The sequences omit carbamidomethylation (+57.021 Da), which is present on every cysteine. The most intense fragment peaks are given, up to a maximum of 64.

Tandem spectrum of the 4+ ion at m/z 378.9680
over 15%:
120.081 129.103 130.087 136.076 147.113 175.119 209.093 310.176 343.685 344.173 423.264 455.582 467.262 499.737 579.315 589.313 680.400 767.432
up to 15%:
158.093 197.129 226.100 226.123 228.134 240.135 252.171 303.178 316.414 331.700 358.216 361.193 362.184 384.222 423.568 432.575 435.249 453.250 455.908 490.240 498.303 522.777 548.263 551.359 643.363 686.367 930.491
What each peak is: 136.076 = Y immonium | 129.103 = y1-H2O | 130.087 = y1-NH3 | 147.113 = y1 | 310.176 = y2 | 579.315 = y9^2 | 767.432 = y6 | 680.400 = y5 | 467.262 = y11^3 | 423.264 = y3 | 643.363 = y10^2 | 228.134 = b2 | 522.777 = y8^2 | 930.491 = y7 | 384.222 = y6^2 | 551.359 = y4 | 331.700 = y5-H2O^2
Sequence: LNKLNYSEKLYK (confidence 99%)
Precursor error: +5.4 ppm
Matched intensity: 55%
Bond coverage: 11 of 11
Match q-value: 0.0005
Residues whose order the peaks leave open: none

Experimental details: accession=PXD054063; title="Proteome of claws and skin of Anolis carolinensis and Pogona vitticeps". Species in the dataset: Anolis carolinensis and Pogona vitticeps. Conditions of this sample: material: back skin. The peptides result from digestion with trypsin. The peptide ions were fragmented by HCD; the mass spectrometer was Orbitrap Exploris 480.